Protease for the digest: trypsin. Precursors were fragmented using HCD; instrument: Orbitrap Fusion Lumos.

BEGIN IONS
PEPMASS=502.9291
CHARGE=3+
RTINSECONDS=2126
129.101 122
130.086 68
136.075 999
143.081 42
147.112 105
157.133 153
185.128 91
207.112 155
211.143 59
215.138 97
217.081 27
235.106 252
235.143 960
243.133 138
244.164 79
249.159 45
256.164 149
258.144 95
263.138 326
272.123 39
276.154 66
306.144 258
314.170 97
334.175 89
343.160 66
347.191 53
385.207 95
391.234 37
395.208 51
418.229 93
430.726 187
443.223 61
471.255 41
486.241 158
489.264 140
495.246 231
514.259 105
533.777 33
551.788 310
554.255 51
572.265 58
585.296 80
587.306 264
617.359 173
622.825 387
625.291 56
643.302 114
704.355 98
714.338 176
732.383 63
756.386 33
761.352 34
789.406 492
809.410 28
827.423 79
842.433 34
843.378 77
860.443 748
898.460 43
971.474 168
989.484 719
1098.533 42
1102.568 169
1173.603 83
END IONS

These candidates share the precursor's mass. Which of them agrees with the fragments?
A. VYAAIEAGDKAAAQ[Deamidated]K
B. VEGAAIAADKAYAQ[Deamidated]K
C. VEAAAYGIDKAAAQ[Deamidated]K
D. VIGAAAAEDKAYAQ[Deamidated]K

A.

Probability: 99%
Fragment assignments: 147.112 [y1+] | 276.154 [y2+] | 347.191 [y3+] | 418.229 [y4+] | 489.264 [y5+] | 617.359 [y6+] | 732.383 [y7+] | 789.406 [y8+] | 395.208 [y8++] | 860.443 [y9+] | 430.726 [y9++] | 989.484 [y10+] | 495.246 [y10++] | 1102.568 [y11+] | 551.788 [y11++] | 1173.603 [y12+] | 587.306 [y12++] | 622.825 [y13++] | 704.355 [y14++] | 263.138 [b2+] | 334.175 [b3+] | 129.101 [y1-H2O+] | 130.086 [y1-NH3+] | 258.144 [y2-H2O+] | 842.433 [y9-H2O+] | 971.474 [y10-H2O+] | 486.241 [y10-H2O++] | 235.143 [a2+] | 143.081 [int AA] | 157.133 [int AI-CO] | 185.128 [int AI] | 207.112 [int YA-CO] | 215.138 [int IE-CO] | 235.106 [int YA] | 243.133 [int IE] | 256.164 [int AAI] | 272.123 [int AAQ[Deamidated]] | 306.144 [int YAA] | 314.170 [int AIE] | 343.160 [int AAAQ[Deamidated]] | 385.207 [int AAIE] | 136.075 [immonium Y]